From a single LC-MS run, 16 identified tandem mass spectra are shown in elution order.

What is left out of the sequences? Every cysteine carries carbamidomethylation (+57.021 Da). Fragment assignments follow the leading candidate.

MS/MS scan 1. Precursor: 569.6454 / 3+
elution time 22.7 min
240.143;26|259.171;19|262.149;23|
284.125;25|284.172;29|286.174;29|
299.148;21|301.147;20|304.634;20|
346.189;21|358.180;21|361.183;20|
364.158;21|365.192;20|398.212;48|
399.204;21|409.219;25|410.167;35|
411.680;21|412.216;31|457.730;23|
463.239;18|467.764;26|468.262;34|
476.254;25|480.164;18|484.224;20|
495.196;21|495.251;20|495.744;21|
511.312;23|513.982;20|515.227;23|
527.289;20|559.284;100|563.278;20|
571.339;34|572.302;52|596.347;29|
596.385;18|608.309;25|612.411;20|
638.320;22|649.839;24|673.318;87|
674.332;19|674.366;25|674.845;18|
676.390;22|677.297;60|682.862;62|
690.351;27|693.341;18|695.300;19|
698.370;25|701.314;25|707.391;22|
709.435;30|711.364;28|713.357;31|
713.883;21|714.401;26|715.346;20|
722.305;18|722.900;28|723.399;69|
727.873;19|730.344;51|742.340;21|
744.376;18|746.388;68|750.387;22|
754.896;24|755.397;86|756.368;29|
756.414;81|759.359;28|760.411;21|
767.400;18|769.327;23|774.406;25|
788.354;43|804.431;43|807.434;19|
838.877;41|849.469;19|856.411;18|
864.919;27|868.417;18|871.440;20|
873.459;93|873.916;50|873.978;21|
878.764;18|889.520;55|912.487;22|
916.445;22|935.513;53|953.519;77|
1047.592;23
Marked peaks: y2 284.172 | b3 286.174 | y3 398.212 | y5 596.347 | b7-18 608.309 | y12-17^2+ 674.366 | y12^2+ 682.862 | y6 709.435 | y14-64^2+ 722.900 | y14-17^2+ 746.388 | y14^2+ 754.896 | y15^2+ 804.431 | y8-64 889.520 | y8 953.519
Top hit: VVSGPGEKPM[+15.9949]IVVNHK [99%]
Residues the ladder does not order: P5-K8, P9-M10, H15-K16

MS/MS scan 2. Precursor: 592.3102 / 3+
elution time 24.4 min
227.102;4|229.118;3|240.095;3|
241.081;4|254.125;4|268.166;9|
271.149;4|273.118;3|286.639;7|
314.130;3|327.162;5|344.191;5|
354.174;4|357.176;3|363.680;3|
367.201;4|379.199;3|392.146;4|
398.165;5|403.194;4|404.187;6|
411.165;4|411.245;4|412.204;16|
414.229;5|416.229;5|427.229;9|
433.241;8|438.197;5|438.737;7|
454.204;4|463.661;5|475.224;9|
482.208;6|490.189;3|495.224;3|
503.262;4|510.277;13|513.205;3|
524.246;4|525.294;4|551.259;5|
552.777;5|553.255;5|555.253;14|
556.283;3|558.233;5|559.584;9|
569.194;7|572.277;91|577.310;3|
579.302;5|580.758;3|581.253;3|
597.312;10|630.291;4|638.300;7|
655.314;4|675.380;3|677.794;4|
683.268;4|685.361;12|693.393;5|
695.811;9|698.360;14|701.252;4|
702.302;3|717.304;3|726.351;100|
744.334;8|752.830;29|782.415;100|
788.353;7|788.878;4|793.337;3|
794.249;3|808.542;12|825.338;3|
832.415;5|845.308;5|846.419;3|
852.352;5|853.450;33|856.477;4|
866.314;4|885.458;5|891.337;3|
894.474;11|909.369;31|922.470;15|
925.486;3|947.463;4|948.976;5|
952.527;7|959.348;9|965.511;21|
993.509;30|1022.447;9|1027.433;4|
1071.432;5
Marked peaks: internal-EP 227.102 | b2-17 254.125 | internal-PVA 268.166 | b2 271.149 | y2-17 273.118 | y5^2+ 286.639 | internal-PAAS 327.162 | b7^2+ 363.680 | internal-PAND 398.165 | y3 404.187 | b8^2+ 412.204 | y8^2+ 427.229 | y4 475.224 | b5 510.277 | y10^2+ 525.294 | y5-17 555.253 | y5 572.277 | b6-18 579.302 | b6 597.312 | y6 685.361 | a7 698.360 | b7 726.351 | y7 782.415 | y8 853.450 | a9 894.474 | b9 922.470 | y9 952.527 | a10 965.511 | b10 993.509
Top hit: NRPAASEPVAPLPANDR [99%]
Residues the ladder does not order: N1-R2, P3-A5, N15-R17

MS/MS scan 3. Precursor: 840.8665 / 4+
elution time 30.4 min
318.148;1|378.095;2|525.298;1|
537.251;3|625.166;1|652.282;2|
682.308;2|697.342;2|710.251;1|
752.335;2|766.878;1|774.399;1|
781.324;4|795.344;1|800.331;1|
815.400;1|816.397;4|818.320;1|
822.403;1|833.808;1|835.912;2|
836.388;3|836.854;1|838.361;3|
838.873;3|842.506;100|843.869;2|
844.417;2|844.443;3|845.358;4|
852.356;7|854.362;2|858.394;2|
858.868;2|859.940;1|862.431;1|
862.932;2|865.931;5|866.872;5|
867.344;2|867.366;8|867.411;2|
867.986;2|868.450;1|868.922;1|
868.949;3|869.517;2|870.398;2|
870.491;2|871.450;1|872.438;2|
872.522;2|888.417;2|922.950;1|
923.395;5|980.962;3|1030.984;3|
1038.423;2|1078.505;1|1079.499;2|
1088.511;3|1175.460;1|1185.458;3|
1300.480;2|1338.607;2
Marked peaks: y5 537.251 | y6 652.282 | y7 781.324 | b15^2+ 816.397 | y8 852.356 | b16^2+ 865.931 | b17^2+ 922.950 | y9 923.395 | b19^2+ 1030.984 | y10 1038.423 | b20-18^2+ 1079.499 | b20^2+ 1088.511 | y11 1185.458 | y12 1300.480
Top hit: APVEVKEEHPDGLTEVNDTDM[+15.9949]DAAEDSSDTK [90%]
From protein: SART-1 family protein DOT2 (DOT2, Q9LFE0); Residues the ladder does not order: A1-E15, D18-T19, S27-K31

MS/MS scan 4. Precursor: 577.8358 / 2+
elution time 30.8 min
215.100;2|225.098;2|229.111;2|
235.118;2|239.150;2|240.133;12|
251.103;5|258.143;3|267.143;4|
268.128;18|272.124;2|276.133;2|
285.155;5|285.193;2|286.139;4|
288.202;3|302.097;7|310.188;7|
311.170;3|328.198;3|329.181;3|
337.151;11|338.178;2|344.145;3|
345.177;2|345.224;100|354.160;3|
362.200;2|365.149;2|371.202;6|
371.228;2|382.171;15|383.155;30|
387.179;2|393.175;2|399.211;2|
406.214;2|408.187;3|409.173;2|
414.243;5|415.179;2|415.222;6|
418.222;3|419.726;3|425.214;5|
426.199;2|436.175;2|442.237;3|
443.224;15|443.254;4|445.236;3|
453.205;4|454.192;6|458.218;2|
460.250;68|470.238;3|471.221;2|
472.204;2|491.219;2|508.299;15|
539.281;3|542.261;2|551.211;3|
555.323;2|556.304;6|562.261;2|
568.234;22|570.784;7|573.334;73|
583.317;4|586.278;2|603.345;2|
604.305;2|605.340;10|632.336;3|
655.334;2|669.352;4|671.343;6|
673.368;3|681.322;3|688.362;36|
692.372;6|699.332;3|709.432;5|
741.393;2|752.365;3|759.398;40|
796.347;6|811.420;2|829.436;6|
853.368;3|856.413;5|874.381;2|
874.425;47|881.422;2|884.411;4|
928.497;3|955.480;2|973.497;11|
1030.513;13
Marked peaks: y3-17 328.198 | y6-17^2+ 338.178 | y3 345.224 | y7-18^2+ 406.214 | y7^2+ 415.222 | y5 605.340 | y6 692.372 | y7-18 811.420 | y7 829.436 | y8 928.497
Top hit: LLVHSPYIGR [90%]
Residues the ladder does not order: P6-Y7, I8-R10

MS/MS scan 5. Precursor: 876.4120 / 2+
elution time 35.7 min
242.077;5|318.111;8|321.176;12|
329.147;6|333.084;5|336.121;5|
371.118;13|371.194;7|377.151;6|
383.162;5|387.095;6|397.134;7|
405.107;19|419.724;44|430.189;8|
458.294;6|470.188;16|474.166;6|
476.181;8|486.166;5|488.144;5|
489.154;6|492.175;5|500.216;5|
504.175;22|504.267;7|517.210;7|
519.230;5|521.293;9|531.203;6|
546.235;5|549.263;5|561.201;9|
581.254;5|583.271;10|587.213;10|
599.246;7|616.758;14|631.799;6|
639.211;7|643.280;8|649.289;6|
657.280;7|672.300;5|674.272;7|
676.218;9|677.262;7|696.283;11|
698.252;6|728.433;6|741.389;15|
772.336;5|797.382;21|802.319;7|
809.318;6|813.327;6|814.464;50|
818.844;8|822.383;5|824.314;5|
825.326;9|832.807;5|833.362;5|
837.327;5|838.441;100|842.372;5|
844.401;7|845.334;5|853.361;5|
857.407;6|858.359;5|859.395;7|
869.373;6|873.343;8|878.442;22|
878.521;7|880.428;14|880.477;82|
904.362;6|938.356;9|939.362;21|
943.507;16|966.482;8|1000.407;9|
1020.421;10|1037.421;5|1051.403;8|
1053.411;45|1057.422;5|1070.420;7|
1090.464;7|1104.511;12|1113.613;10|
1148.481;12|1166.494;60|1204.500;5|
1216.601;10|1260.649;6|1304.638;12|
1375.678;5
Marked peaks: y3 321.176 | b3 377.151 | b4-18 474.166 | b4 492.175 | y5-17 504.267 | y5 521.293 | b5 639.211 | b7 809.318 | y8 814.464 | b8 938.356 | y9 943.507 | y11 1113.613 | y12 1260.649 | y13 1375.678
Top hit: M[+15.9949]TQDM[+15.9949]GIEPPVSISSK [90%]
Residues the ladder does not order: M1-Q3, G6-I7, P9-V11, S12-I13, S14-K16

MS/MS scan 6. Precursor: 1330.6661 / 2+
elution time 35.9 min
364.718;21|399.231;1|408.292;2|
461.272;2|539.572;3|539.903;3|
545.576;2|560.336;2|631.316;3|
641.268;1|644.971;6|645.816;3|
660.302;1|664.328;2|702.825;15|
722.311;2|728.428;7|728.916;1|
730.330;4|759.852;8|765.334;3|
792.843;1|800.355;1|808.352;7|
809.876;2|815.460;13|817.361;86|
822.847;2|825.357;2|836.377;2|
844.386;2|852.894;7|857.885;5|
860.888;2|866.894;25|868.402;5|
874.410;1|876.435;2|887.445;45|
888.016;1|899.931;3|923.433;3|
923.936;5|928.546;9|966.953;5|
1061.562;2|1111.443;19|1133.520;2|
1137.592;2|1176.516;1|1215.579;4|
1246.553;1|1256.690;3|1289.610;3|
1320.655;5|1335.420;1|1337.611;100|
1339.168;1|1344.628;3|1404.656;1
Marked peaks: y5 461.272 | y6 560.336 | b13^2+ 702.825 | y8 728.428 | b14^2+ 759.852 | b15-18^2+ 808.352 | y9 815.460 | b15^2+ 817.361 | b16-18^2+ 857.885 | b16^2+ 866.894 | b17^2+ 923.433 | b17^2+ M+1 923.936 | y10 928.546 | b18^2+ 966.953 | y13 1256.690 | b12 1289.610 | b13 1404.656
Top hit: SSDVEKDKSEAIDNDVISPAVGSGIK [90%]
Residues the ladder does not order: S1-I12, P19-A20, G22-K26

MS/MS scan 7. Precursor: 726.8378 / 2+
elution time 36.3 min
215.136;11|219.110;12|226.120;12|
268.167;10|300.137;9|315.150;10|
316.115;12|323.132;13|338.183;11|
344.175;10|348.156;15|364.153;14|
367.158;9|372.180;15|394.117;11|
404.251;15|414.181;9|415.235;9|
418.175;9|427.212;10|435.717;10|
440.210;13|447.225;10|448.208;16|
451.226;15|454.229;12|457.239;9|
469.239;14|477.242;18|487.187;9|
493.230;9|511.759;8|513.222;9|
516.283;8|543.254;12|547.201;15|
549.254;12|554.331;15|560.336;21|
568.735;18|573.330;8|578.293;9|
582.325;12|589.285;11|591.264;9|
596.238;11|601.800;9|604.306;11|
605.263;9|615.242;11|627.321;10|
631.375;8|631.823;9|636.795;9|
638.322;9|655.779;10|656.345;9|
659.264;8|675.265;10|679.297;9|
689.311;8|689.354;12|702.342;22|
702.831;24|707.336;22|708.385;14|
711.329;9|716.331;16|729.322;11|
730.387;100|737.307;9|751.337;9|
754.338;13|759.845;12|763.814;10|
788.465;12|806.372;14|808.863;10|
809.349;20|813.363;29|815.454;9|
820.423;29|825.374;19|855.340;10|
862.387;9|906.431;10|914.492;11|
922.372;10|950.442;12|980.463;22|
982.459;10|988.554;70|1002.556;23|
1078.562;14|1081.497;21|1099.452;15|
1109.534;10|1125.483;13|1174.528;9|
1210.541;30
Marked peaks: a2 215.136 | a3 344.175 | b3 372.180 | y5 578.293 | b5-18 615.242 | y6 707.336 | y7 820.423 | y8 980.463 | y9 1081.497 | y10 1210.541
Top hit: EIETCIECSALK [90%]
Residues the ladder does not order: E1-I2, C8-K12

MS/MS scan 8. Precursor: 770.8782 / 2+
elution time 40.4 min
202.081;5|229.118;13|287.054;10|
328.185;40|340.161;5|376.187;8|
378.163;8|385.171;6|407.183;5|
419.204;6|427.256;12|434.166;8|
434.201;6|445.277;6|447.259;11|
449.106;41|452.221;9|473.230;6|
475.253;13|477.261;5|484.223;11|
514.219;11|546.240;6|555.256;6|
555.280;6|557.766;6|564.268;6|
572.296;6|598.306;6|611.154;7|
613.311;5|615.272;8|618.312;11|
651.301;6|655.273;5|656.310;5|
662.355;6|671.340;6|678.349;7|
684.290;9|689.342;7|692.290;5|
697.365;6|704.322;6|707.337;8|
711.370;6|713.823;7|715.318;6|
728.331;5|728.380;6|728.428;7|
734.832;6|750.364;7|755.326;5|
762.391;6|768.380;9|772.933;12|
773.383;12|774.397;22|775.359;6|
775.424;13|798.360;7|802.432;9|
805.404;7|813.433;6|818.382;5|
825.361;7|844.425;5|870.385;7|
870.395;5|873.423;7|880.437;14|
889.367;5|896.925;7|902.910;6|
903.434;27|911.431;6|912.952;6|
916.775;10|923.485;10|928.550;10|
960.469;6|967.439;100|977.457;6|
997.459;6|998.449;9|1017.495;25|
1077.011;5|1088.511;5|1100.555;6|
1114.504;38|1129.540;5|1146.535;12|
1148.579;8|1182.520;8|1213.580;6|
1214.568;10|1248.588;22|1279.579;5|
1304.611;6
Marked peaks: b2 229.118 | b3 328.185 | y3-17 378.163 | b4 427.256 | y9-64^2+ 452.221 | internal-EVVF 475.253 | y9^2+ 484.223 | y10^2+ 557.766 | y6 684.290 | y8 870.385 | y9 967.439 | y10 1114.504 | y11 1213.580
Top hit: VEVVFPVSSDSM[+15.9949]TK [90%]
Residues the ladder does not order: V1-E2, V7-S8, S9-K14

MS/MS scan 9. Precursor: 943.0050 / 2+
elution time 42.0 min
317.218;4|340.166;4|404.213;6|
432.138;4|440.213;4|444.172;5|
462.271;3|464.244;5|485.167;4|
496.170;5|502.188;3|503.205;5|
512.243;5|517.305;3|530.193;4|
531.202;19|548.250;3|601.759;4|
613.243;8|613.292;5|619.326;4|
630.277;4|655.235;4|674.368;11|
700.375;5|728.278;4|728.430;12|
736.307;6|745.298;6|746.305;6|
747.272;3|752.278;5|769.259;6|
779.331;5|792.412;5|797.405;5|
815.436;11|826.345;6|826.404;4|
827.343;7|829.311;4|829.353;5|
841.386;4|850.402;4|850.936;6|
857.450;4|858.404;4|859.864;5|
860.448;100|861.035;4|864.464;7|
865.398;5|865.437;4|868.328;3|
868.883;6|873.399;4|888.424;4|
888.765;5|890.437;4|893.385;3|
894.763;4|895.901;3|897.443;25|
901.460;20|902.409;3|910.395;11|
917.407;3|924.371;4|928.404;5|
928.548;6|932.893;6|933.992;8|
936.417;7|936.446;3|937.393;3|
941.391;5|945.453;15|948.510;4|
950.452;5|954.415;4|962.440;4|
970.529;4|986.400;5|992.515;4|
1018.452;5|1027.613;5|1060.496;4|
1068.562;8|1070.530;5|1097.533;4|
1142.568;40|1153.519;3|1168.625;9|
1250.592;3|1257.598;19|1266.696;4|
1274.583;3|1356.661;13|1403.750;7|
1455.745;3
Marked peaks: b6 619.326 | b7-18 700.375 | y7 792.412 | y9 1068.562 | y11 1266.696 | y12 1403.750
Top hit: SPPSLHVVYINTSLETK [90%]
Residues the ladder does not order: S1-L5, Y9-I10, N11-K17

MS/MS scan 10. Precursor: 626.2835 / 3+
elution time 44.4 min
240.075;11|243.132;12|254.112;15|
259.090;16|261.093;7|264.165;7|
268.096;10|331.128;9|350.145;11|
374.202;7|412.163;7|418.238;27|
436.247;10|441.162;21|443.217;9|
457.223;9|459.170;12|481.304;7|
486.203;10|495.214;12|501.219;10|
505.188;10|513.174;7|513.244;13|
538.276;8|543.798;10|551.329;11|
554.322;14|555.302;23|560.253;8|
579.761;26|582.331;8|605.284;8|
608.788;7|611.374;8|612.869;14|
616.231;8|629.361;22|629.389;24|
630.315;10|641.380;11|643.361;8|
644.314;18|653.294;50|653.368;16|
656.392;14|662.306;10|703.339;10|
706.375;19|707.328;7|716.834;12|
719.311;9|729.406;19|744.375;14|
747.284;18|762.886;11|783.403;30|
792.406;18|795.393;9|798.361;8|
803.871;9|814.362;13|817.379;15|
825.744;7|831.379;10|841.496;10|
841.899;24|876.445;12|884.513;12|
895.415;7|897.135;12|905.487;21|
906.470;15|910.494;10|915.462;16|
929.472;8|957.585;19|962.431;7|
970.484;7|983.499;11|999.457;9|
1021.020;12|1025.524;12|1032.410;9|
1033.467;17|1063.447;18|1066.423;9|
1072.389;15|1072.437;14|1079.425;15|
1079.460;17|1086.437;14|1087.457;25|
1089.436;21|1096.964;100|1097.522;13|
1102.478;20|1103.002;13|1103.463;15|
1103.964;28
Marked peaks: y4 418.238 | b4-18 441.162 | b4 459.170 | y9-18^2+ 513.244 | y5-17 538.276 | y5 555.302 | y10^2+ 579.761 | y11^2+ 653.294 | b6 719.311 | y7 783.403
Top hit: EAEEIFDEMEVHGVSR [90%]
Residues the ladder does not order: E1-E4, D7-M9, E10-V11, G13-R16

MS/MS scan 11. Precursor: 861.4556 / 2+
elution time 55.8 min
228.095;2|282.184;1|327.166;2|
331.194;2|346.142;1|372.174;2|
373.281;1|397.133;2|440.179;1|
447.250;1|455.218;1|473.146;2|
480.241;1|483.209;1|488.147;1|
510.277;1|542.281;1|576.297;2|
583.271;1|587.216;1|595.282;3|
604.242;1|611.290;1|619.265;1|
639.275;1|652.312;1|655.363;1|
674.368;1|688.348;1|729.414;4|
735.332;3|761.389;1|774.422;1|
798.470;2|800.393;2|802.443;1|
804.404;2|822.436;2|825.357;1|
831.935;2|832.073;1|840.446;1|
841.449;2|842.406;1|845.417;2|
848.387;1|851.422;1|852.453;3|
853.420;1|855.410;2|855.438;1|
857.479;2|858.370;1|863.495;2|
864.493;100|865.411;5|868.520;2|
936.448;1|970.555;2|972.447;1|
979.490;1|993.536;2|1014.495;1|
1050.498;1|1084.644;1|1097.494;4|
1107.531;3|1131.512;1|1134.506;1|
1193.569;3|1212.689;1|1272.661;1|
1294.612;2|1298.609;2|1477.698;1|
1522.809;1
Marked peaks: y3 331.194 | b3-17 346.142 | b5 639.275 | y7 729.414 | b6-17 735.332 | y8-17 840.446 | precursor-18^2+ 852.453 | y8 857.479 | y9 970.555 | y11 1212.689 | b11-18 1272.661 | y13 1522.809
Top hit: QAYFELLQPSLTPSK [90%]
Residues the ladder does not order: Q1-A2, Y3-F4, P9-T12, P13-K15

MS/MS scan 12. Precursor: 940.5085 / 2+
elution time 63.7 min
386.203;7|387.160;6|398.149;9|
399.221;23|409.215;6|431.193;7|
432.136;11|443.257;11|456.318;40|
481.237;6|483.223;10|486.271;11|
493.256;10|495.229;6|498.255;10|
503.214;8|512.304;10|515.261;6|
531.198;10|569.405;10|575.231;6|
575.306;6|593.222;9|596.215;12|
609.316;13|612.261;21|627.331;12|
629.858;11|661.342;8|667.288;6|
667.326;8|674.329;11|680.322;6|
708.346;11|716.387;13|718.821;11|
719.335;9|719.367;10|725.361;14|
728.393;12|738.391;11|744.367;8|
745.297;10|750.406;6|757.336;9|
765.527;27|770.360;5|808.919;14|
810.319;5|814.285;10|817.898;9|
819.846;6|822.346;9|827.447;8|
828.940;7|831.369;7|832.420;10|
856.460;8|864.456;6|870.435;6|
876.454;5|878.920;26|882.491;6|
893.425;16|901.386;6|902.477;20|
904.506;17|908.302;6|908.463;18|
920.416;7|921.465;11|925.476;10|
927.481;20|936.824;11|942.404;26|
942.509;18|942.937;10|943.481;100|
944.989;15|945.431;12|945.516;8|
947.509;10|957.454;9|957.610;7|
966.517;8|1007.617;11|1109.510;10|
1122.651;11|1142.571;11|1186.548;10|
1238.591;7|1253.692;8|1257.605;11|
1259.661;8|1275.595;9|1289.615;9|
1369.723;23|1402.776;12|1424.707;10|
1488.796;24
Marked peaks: b4 399.221 | y4 456.318 | b5 512.304 | y5 569.405 | b6-18 609.316 | b6 627.331 | y7 765.527 | y10 1007.617 | y11 1122.651 | y12 1253.692 | b14 1424.707
Top hit: GEIVLDMDGANPVLPVLK [90%]
Residues the ladder does not order: G1-V4, G9-N11, P12-V13, P15-K18

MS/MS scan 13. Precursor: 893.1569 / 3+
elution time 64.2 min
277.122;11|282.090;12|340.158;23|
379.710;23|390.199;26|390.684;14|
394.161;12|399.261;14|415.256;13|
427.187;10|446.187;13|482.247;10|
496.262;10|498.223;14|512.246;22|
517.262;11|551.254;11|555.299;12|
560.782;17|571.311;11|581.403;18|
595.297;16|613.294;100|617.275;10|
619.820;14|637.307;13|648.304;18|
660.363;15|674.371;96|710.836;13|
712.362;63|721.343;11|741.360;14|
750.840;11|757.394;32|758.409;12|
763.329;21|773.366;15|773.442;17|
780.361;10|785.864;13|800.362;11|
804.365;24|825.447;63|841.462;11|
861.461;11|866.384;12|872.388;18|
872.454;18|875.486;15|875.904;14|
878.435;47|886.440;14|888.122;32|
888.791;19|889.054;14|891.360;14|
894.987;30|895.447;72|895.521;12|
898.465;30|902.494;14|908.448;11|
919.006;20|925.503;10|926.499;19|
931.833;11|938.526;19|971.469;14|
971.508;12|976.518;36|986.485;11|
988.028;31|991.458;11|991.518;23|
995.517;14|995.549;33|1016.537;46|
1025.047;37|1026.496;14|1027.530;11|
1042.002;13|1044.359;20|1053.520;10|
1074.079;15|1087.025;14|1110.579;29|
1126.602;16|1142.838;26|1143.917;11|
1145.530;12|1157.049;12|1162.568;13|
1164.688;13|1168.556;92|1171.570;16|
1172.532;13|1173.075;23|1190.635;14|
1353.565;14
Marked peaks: y6 660.363 | y14^2+ 757.394 | y7 773.442 | b8 841.462 | y16-18^2+ 861.461 | y17^2+ 919.006 | b9 938.526 | y18^2+ 976.518 | y9-17 986.485 | y20-17^2+ 1074.079 | b11 1164.688 | y22^2+ 1190.635
Top hit: ALLESLVDPLLPSKPTDDLPSTSIR [90%]
Residues the ladder does not order: A1-L3, E4-V7, P12-D18, P20-R25

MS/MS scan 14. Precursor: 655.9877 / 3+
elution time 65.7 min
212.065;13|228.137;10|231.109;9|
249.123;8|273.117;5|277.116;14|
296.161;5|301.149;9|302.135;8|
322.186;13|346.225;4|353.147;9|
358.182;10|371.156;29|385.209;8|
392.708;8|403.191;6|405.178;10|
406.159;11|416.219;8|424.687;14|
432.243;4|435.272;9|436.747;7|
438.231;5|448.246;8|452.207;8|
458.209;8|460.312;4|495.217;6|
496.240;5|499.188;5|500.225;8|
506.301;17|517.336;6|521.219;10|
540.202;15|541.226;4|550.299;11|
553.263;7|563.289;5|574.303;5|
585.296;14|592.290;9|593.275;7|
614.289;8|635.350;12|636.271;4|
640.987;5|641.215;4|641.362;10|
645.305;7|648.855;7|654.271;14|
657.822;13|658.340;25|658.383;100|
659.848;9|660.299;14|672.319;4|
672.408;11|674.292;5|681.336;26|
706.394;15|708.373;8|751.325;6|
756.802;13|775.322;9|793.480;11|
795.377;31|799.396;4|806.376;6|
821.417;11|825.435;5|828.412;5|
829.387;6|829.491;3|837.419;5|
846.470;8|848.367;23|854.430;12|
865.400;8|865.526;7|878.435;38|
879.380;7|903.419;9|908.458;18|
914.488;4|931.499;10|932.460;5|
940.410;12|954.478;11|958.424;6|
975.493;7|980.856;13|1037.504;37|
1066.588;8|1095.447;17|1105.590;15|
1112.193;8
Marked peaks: y2 322.186 | b3 405.178 | y3 435.272 | y4 506.301 | y5 635.350 | b6 660.299 | y6 706.394 | b7 775.322 | y7 821.417 | y8 878.435 | b9-17 958.424
Top hit: EQFPGTDISLGDAEAIFR [90%]
Residues the ladder does not order: E1-F3, P4-T6, I8-L10, F17-R18

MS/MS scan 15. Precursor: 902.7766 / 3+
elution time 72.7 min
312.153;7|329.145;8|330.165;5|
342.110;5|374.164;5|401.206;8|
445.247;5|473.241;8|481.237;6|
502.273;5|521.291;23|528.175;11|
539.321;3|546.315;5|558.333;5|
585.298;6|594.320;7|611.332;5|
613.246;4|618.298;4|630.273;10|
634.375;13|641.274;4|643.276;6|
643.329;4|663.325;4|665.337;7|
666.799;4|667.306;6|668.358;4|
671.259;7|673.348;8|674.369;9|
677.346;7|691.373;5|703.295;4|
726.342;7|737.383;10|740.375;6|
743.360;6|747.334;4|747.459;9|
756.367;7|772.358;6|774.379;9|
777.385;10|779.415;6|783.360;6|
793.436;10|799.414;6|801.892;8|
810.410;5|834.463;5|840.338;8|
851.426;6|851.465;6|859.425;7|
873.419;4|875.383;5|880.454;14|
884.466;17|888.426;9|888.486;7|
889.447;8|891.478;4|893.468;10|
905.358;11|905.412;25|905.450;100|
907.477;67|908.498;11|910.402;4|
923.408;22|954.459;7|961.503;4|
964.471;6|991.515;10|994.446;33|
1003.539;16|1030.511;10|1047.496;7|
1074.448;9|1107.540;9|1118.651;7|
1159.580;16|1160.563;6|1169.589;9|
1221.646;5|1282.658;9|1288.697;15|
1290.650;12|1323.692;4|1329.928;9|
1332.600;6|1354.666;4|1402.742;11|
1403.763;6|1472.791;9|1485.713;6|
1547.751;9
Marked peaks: y6-18^2+ 330.165 | b4 445.247 | b5 558.333 | b6 673.348 | y6 677.346 | y14^2+ 774.379 | b8-18 799.414 | y16^2+ 888.426 | y8-18 905.412 | y8 923.408 | y9 994.446 | b10 1030.511 | y10 1107.540 | b11 1159.580 | y14 1547.751
Top hit: IMSLIDSGNVEPTELLADMDSQISK [90%]
Residues the ladder does not order: I1-L4, S7-N9, P12-L15, D18-M19, D20-K25
Likely co-fragmented peptide: DTLANDGLQQLISSLSK (2+), giving y5 521.291 | b6 630.273 | y6 634.375 | y7 747.459 | b12 1282.658 | y12 1288.697 | y13 1402.742

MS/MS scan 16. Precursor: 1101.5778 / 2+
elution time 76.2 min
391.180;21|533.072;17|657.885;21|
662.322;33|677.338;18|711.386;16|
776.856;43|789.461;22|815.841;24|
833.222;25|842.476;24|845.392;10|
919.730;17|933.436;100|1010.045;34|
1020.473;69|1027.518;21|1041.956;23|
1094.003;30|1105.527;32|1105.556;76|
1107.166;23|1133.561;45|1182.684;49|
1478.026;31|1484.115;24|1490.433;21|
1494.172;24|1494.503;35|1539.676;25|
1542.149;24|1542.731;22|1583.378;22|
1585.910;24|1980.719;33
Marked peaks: y6 662.322 | b7-18 711.386 | b8 842.476 | y9 933.436 | y10 1020.473 | y11 1133.561 | b11 1182.684
Top hit: SAAVWTIINLISPSSPGAFDR [90%]
Residues the ladder does not order: S1-I8, N9-L10, P13-S15, P16-R21

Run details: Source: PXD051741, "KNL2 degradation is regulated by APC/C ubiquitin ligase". The sample material stems from Arabidopsis thaliana. Sample conditions: extract: IgG bead affinity purification, in-gel tryptic digest. Protein cleavage by trypsin. Mass spectrometer used: maXis.